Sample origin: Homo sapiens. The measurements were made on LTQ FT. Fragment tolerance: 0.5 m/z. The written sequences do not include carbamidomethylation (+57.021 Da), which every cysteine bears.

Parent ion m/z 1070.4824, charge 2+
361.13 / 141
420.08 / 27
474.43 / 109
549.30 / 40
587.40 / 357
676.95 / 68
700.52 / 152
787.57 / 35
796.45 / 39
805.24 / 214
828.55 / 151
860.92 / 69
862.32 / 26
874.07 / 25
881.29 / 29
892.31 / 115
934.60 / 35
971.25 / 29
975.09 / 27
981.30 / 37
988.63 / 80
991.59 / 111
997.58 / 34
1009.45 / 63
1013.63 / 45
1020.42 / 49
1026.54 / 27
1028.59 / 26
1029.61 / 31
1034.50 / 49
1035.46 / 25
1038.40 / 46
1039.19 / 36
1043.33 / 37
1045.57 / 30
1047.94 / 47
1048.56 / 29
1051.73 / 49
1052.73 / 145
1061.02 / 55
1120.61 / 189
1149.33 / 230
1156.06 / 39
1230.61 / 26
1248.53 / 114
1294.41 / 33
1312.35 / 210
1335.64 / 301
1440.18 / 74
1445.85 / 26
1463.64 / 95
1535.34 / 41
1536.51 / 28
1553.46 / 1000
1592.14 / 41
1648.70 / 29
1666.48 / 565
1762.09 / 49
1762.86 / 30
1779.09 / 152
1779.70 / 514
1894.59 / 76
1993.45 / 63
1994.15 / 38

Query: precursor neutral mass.
Taking the proton mass 1.00728 off the m/z and then multiplying by 2 gives 2138.950 Da.

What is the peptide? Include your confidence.
(-17.03)-CEM(+15.99)EQQSQEYQILLDVK
Confidence: near certain

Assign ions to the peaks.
[(361.13, "y(3)"), (420.08, "b(3)"), (474.43, "y(4)"), (549.30, "b(4)"), (587.40, "y(5)"), (676.95, "b(5)"), (700.52, "y(6)"), (796.45, "y(13)²⁺"), (805.24, "b(6)"), (828.55, "y(7)"), (860.92, "y(14)²⁺"), (874.07, "b(7)-H2O"), (892.31, "b(7)"), (934.60, "y(15)²⁺"), (991.59, "y(8)"), (1020.42, "b(8)"), (1120.61, "y(9)"), (1149.33, "b(9)"), (1230.61, "y(10)-H2O"), (1248.53, "y(10)"), (1294.41, "b(10)-H2O"), (1312.35, "b(10)"), (1335.64, "y(11)"), (1445.85, "y(12)-H2O"), (1463.64, "y(12)"), (1553.46, "b(12)"), (1648.70, "b(13)-H2O"), (1666.48, "b(13)"), (1779.70, "b(14)"), (1894.59, "b(15)")]